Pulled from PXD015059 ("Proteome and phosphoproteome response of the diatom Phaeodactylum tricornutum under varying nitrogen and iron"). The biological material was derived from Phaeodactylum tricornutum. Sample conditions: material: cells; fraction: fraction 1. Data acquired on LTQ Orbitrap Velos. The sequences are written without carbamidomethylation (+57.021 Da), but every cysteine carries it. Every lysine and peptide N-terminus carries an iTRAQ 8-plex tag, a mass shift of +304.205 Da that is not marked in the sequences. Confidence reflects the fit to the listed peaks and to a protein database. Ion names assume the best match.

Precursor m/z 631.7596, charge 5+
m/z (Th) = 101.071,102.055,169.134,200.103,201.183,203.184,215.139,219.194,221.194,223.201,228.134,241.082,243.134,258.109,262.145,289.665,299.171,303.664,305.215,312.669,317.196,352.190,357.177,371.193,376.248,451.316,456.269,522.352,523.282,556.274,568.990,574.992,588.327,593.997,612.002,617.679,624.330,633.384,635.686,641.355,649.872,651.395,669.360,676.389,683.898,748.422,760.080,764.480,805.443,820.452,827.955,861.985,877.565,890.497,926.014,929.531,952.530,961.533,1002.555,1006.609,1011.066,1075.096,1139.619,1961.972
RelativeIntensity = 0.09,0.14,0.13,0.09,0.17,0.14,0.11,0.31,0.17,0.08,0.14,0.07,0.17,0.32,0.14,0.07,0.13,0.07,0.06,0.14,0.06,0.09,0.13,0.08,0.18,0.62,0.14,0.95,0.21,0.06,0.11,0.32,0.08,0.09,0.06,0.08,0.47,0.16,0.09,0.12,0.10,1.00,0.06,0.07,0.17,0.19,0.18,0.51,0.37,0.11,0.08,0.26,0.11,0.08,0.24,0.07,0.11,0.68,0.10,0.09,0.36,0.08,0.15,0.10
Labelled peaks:
y1 +K	451.316
y2 +A	522.352
y3 +E	651.395
y4 +L	764.480
y5 +L	877.565
y6 +E	1006.609
b1 +A	376.248
b2 +M[Oxidation]	523.282
b3 +T	624.330
b5 +PV	820.452
b7++ +NK	683.898
b8++ +E	748.422
b9++ +N	805.443
b10++ +I	861.985
b11++ +G	890.497
b12++ +A	926.014
b13++ +A	961.533
b14++ +V	1011.066
b15++ +Q	1075.096
b16++ +E	1139.619
y3-H2O	633.384
y3-H2O++	317.196
b13-H2O++	952.530
b14-NH3++	1002.555
GAA internal	200.103
EL-CO internal	215.139
NI internal	228.134
EL internal	243.134
QE internal	258.109
AVQ internal	299.171
ENI internal	357.177
QEL internal	371.193
NKE internal	676.389
Imm-Q	101.071
Imm-E	102.055
tag ion	305.215
Call: AM[Oxidation]TPVNKENIGAAVQELLEAK, 99%
Modified residues: oxidation on M2; Chemical formula: C117[13C]21H236N35[15N]3O42S; Error: -6.9 ppm; Observed mass: 3153.762 Da; Order not fixed by the main ion series: P4-V5, N6-K7